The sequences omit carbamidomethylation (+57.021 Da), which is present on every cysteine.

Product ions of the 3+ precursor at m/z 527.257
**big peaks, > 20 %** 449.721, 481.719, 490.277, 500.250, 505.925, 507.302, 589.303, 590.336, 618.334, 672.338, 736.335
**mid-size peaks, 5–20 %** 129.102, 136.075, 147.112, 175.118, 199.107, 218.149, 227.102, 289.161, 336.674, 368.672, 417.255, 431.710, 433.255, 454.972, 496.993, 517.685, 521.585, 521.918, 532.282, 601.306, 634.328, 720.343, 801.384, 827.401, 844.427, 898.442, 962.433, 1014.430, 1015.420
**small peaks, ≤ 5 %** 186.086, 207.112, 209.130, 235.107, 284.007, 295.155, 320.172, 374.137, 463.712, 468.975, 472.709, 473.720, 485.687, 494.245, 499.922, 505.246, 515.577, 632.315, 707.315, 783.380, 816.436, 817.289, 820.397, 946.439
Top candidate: RYLGQPEM(+15.99)GDKNR
Match confidence: 99%
Mods: oxidation on M8
Elemental formula: C65H106N22O22S
Matched intensity: 75%
Backbone bonds with an ion: 10 of 12
From protein: Mediator of RNA polymerase II transcription subunit 18 (MED18, Q9BUE0)
Residues: 86-98
Neutral mass: 1578.749 Da
Labelled peaks:
136.075,imm. Y
175.118,y_1
186.086,int GQ
199.107,int PE-CO
209.130,y_3^2+
227.102,int PE
289.161,y_2
295.155,y_5^2+
320.172,b_2
336.674,y_6-CH4SO^2+
368.672,y_6^2+
374.137,int PEM(+15.99)
417.255,y_3
433.255,b_3
449.721,y_8-CH4SO^2+
481.719,y_8^2+
490.277,b_4
505.925,parent-CH4SO^3+
521.585,parent-NH3^3+
521.918,parent-NH3^3+ 13C
532.282,y_4
589.303,y_5
590.336,a_5
601.306,b_5-NH3
618.334,b_5
672.338,y_6-CH4SO
736.335,y_6
801.384,y_7-CH4SO
816.436,a_7
827.401,b_7-NH3
844.427,b_7
962.433,y_8

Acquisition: Origin (species): Homo sapiens. The spectra were recorded with HCD fragmentation.